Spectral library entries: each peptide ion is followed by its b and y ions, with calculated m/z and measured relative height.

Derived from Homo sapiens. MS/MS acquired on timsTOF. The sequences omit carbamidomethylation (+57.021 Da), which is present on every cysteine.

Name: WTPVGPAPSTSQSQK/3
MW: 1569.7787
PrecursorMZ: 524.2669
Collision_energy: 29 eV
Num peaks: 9
383.19 7 y7²⁺
515.76 100 y10²⁺
541.28 38 b5
544.27 70 y11²⁺
678.34 57 y6
806.42 37 b8
893.45 27 b9
1030.52 19 y10
1087.54 12 y11

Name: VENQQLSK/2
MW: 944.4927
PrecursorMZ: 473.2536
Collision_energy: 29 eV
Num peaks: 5
343.16 70 b3
471.22 38 b4
475.29 100 y4
599.28 51 b5
603.35 19 y5

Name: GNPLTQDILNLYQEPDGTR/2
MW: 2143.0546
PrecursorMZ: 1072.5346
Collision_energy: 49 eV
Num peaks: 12
333.19 53 y3
382.21 63 b4
483.26 73 b5
545.27 100 y5
611.31 70 b6
674.31 73 y6
726.34 17 b7
839.43 63 b8
952.51 40 b9
965.43 84 y8
1066.55 33 b10
1305.64 37 y11

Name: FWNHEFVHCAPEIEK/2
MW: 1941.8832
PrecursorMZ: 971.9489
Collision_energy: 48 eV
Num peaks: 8
585.26 57 b4
615.33 36 y5
686.37 41 y6
714.30 37 b5
846.40 22 y7
960.44 19 b7
983.46 100 y8
1328.56 14 b10